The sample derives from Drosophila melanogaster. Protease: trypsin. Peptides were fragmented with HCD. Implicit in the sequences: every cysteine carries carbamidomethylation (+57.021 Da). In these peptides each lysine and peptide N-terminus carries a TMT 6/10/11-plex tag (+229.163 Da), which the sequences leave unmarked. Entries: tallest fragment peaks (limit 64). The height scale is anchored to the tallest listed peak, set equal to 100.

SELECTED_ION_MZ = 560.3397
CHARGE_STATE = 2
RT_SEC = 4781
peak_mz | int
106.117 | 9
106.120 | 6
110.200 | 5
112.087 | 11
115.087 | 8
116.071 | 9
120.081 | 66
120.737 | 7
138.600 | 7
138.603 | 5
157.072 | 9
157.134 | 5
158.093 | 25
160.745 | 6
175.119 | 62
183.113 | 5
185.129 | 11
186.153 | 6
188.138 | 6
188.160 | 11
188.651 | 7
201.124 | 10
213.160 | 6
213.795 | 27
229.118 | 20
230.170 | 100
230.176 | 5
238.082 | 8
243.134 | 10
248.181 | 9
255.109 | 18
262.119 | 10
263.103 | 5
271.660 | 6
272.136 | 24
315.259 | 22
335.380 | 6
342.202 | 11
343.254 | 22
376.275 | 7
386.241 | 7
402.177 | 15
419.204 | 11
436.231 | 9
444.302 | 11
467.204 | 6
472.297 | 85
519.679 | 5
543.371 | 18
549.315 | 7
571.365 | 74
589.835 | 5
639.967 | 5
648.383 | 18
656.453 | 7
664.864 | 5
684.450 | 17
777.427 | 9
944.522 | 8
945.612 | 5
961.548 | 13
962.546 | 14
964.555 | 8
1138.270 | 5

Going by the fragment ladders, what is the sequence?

A precursor at m/z 560.3397 with charge 2+ means a neutral mass of 1118.665 Da.

Reading the y ions from the C-terminus, with water plus a proton (19.018) as the start:
y1 175.119: +156.101 = R
y3 436.231: +261.112 = possibly F + N
y4 549.315: +113.084 = L/I
y5 648.383: +99.068 = V
y6 777.427: +129.044 = E
How far from the last y ion to MH+? 342.25 = L/I with the terminal +229.16

b series, read from the N-terminus, beginning at a proton (1.007):
b1 343.254: +342.247 = L/I with the terminal +229.16
b2 472.297: +129.043 = E
b3 571.365: +99.068 = V
b4 684.450: +113.085 = L/I
The whole peptide (MH+ - H2O) lies 417.21 above the last b ion, matching a stretch of undetermined residues

These singly charged ions give only part of the sequence: LEVL<261.112>R. I and L are not distinguished.

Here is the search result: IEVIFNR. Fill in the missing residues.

Gap 261.112 -> FN (261.111)
Total: 1118.665 Da calculated, 1118.665 Da from the precursor.

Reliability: firm, 99%
What each peak is: 175.119 = y1; 436.231 = y3; 549.315 = y4; 648.383 = y5; 777.427 = y6; 343.254 = b1; 472.297 = b2; 571.365 = b3; 684.450 = b4; 158.093 = y1-NH3; 272.136 = y2-NH3; 419.204 = y3-NH3; 315.259 = a1; 444.302 = a2; 543.371 = a3; 656.453 = a4; 201.124 = internal-EV-CO; 213.160 = internal-VI; 229.118 = internal-EV; 262.119 = internal-FN; 342.202 = internal-EVI; 112.087 = imm. R-NH3; 120.081 = imm. F; 230.170 = tag ion